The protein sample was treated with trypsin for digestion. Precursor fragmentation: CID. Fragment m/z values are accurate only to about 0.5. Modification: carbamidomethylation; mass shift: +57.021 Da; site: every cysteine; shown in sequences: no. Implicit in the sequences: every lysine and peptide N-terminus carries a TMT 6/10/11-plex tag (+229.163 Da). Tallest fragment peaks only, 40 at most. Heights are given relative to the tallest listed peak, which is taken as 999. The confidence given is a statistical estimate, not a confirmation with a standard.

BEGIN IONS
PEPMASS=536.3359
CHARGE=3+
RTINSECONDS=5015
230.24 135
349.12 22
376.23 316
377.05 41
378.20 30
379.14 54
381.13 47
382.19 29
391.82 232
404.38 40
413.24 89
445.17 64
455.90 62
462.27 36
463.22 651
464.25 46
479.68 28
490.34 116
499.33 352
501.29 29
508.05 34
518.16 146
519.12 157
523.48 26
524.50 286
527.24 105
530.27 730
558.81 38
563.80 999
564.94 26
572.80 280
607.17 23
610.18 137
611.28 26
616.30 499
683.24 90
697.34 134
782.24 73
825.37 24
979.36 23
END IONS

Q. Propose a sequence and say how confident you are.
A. VGALLVQSFSK (confidence 99%)

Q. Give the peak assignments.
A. 563.80 is b9-H2O^2; 530.27 is prec-H2O^3; 463.22 is y2; 616.30 is b10^2; 499.33 is b8^2; 376.23 is y1; 572.80 is b9^2; 391.82 is b6^2; 519.12 is y7^2; 610.18 is y3; 697.34 is y4; 490.34 is b8-H2O^2; 683.24 is b5; 413.24 is y5^2; 782.24 is b6; 445.17 is y2-H2O; 455.90 is b7^2; 464.25 is y2 iso1; 377.05 is y1 iso1; 825.37 is y5; 349.12 is y4^2

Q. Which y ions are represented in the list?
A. y1, y2, y3, y4, y5 and y7.

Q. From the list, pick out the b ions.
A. b5, b6, b7, b8, b9 and b10.

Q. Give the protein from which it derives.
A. Rho guanine nucleotide exchange factor 17 (Arhgef17, Q80U35), residues 1137 to 1147.

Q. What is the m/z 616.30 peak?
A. Peak m/z 616.30 -> b10^2: the first 10 residues (VGALLVQSFS), charge 2+.